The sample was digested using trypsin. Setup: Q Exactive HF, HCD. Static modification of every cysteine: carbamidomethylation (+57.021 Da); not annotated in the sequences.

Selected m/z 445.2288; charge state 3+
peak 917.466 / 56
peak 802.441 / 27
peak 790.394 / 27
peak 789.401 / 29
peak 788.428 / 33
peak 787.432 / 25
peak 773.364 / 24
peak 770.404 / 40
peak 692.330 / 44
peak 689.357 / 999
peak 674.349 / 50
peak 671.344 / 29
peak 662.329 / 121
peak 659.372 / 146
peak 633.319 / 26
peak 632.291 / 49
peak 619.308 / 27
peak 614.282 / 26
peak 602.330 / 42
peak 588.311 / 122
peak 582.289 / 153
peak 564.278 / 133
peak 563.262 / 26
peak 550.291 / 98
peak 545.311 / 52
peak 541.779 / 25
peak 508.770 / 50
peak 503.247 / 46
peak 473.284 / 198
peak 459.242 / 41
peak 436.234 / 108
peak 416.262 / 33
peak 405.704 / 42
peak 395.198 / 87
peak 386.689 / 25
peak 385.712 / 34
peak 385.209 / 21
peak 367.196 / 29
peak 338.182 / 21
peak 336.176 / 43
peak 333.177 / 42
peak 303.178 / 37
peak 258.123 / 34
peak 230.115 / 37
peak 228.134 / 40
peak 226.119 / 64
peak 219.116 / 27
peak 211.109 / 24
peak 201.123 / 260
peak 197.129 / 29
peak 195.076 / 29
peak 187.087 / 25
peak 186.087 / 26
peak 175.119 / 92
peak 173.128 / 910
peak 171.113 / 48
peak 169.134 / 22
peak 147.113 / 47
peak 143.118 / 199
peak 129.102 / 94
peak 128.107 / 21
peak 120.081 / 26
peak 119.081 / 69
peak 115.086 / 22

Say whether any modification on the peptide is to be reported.
Yes, oxidation on M3.

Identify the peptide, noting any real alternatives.
AVM(ox)VDKEEIQR (99%)

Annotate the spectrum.
143.118 [a2] | 171.113 [b2] | 175.119 [y1] | 303.178 [y2] | 395.198 [b7(2+)] | 416.262 [y3] | 459.242 [y7(2+)] | 508.770 [y8(2+)] | 545.311 [y4] | 550.291 [y9-CH4SO(2+)] | 582.289 [y9(2+)] | 674.349 [y5] | 802.441 [y6] | 917.466 [y7]
Likely co-fragmented peptide: TVTDGLQR, 2+, precursor 445.24. Ions: 201.123 [b2] | 473.284 [y4] | 588.311 [y5] | 689.357 [y6] | 788.428 [y7]